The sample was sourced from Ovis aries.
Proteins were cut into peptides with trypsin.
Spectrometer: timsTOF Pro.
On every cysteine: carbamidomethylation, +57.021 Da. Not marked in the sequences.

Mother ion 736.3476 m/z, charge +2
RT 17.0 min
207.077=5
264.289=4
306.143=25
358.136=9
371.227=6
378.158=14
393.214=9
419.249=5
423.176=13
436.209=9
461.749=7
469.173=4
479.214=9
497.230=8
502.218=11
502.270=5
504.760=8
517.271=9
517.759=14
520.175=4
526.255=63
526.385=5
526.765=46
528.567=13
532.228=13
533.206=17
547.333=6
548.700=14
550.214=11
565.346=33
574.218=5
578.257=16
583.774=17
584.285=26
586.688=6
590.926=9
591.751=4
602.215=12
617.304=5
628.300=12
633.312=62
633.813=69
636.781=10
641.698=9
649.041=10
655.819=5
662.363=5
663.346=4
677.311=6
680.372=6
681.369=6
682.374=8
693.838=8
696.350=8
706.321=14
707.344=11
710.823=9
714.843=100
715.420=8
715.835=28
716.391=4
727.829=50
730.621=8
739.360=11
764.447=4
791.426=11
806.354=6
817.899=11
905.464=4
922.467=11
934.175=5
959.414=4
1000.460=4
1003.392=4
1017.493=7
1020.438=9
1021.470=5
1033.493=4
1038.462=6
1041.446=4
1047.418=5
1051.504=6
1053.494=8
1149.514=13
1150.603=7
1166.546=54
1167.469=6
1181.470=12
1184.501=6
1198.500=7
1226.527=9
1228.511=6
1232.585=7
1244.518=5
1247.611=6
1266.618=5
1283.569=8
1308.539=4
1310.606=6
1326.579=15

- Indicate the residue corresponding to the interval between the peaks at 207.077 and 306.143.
  Observed 99.066, residue mass 99.068, matched to valine (V).

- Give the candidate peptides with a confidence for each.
  (+43.01)-YVDENQDRYVK (85%); anything else (15%)

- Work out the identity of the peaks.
  m/z 207.077: b1
m/z 306.143: b2
m/z 358.136: int(NQD)
m/z 461.749: y7 2+
m/z 526.255: y8 2+
m/z 532.228: b8 2+
m/z 547.333: y4-H2O
m/z 550.214: b4
m/z 565.346: y4
m/z 583.774: y9 2+
m/z 633.312: y10 2+
m/z 633.813: y10 2+ M+1
m/z 662.363: y5-H2O
m/z 663.346: y5-NH3
m/z 680.372: y5
m/z 727.829: precursor-NH3 2+
m/z 905.464: y7-NH3
m/z 922.467: y7
m/z 1033.493: y8-H2O
m/z 1051.504: y8
m/z 1149.514: y9-NH3
m/z 1166.546: y9
m/z 1226.527: b9
m/z 1247.611: y10-H2O
m/z 1308.539: b10-NH3

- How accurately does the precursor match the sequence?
  The calculated value is m/z 736.3442, and the resulting error is +4.6 ppm.

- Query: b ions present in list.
  b1, b2, b4, b8 and b9.

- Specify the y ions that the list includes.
  y4, y5, y7, y8, y9 and y10.